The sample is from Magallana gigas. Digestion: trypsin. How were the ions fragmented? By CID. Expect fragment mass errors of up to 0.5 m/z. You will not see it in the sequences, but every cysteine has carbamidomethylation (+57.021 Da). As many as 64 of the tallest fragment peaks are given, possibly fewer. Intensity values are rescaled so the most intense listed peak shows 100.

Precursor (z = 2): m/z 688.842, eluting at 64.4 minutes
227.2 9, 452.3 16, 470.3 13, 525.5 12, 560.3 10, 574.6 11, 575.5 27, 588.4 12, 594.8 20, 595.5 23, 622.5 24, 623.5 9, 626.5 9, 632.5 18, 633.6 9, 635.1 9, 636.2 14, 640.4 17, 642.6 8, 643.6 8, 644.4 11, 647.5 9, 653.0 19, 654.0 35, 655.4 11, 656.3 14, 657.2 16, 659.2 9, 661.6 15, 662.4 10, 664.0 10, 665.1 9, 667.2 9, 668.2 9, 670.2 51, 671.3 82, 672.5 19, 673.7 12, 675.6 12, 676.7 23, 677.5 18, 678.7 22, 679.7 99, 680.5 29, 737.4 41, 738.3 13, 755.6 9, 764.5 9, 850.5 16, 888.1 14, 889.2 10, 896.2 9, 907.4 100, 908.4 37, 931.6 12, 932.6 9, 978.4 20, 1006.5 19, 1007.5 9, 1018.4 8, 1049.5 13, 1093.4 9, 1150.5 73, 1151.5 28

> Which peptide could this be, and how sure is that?
#1 IIGSVGIDCEADK [0.99]

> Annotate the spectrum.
{"907.4": "y8", "679.7": "precursor-H2O^2", "1150.5": "y11", "737.4": "y6", "908.4": "y8 isotope", "1151.5": "y11 isotope", "622.5": "b7-H2O", "1006.5": "y9", "632.5": "y12^2", "640.4": "b7", "452.3": "b5-H2O", "850.5": "y7", "738.3": "y6 isotope", "470.3": "b5", "755.6": "b8", "227.2": "b2", "1093.4": "y10", "623.5": "b7-H2O isotope", "1007.5": "y9 isotope"}

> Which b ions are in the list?
b2, b5, b7 and b8.

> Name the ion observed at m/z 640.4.
The peak at m/z 640.4 is the ion b7, which here means the first 7 residues (IIGSVGI), charge 1+.